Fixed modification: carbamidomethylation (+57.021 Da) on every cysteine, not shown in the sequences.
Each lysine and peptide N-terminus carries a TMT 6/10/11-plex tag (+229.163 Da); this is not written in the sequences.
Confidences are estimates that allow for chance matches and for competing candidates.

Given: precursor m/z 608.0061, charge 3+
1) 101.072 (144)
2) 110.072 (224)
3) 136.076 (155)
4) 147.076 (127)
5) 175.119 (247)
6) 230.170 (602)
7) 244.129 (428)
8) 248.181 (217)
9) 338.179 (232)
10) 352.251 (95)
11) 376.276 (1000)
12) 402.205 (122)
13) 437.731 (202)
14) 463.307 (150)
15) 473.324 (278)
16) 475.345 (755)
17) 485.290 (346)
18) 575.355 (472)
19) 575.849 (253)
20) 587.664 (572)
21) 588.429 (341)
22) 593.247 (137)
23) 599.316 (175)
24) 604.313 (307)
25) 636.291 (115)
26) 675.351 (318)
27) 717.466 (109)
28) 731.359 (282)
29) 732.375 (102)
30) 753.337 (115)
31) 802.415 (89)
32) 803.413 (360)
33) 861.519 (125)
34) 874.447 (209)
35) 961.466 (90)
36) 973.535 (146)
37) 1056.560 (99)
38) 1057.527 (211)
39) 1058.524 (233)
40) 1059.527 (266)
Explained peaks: imm Q 101.072; intact tag 230.170; y1+ 376.276; y2+ 475.345; y3+ 588.429; b4+ 604.313; b5+ 675.351; y4+ 717.466; b6+ 803.413; y6+ 861.519; b7+ 874.447
Match: TESGAQASGSELVK, 99%
Molecular formula: C71[13C]8H134N18[15N]2O28; Calculated mass: 1820.9886 Da; Precursor error: +4.3 ppm; Matched intensity: 41%; Bonds covered: 9 of 13; From protein: Dedicator of cytokinesis 9 (Dock9, F1LSM8); Residues: 835-848; Taxon: Rattus norvegicus; Observed mass: 1820.996 Da

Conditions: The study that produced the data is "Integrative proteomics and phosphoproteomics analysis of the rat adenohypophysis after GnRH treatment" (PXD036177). Biological source: Rattus norvegicus. Conditions of this sample: material: adenohypophysis; multiplexed conditions: negative control and GnRH (gonadorelin) treated. Digestion was done with trypsin. Fragment spectra were generated by HCD and measured on Q Exactive HF.